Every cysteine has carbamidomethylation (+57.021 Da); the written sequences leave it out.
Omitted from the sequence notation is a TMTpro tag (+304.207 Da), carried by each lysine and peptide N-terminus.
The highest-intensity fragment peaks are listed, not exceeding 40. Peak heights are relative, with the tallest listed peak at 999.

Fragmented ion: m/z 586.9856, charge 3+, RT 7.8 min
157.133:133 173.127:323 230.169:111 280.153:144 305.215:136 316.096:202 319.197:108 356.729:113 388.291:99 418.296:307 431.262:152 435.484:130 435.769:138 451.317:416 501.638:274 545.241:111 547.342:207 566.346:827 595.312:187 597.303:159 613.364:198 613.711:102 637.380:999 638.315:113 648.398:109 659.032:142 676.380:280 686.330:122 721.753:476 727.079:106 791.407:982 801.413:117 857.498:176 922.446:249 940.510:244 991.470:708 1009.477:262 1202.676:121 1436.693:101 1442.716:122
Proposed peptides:
1. LEEDMSLADK (high)
Modifications: only the fixed ones
Intensity explained: 55%
Bond coverage: 9 of 9
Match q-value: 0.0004
Protein match: Protein AHNAK2 (AHNAK2, Q8IVF2)
Residues: 1475-1484
Measured neutral mass: 1757.935 Da
Order not fixed by the main ion series: none
Labelled peaks: 637.380 y3, 791.407 b4, 566.346 y2, 991.470 b6-H2O, 451.317 y1, 418.296 b1, 676.380 b3, 1009.477 b6, 922.446 b5, 547.342 b2, 305.215 cleaved tag, 319.197 y3++

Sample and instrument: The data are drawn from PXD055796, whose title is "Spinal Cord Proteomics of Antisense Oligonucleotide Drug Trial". The sample analysed here came from Homo sapiens. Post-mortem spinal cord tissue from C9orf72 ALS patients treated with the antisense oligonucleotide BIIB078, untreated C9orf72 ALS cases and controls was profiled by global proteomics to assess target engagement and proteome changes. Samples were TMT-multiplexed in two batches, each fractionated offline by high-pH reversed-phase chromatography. Recorded for this sample: run type: fraction series; material: spinal cord tissue; extract: high-pH reversed-phase peptide fraction; fraction: 55. Digestion: trypsin. Spectra were recorded on Orbitrap Astral using HCD fragmentation.